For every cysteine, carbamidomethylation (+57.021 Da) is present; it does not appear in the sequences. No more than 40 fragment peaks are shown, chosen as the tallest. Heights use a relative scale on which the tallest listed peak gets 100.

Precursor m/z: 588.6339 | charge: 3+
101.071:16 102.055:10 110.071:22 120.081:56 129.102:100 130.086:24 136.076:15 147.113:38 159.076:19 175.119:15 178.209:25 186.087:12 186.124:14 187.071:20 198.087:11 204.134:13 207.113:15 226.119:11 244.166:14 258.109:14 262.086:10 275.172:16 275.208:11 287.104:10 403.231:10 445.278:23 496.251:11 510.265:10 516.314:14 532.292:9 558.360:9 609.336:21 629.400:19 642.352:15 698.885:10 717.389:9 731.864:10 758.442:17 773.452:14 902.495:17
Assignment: no peptide assigned
Precursor neutral mass: 1762.880 Da

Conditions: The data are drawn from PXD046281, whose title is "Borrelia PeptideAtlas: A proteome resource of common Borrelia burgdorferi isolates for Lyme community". Species sampled: Borreliella burgdorferi. Recorded for this sample: run type: fraction series; strain: B31-5A4; extract: total proteome, high pH reversed-phase fractionation; fraction: fraction 12.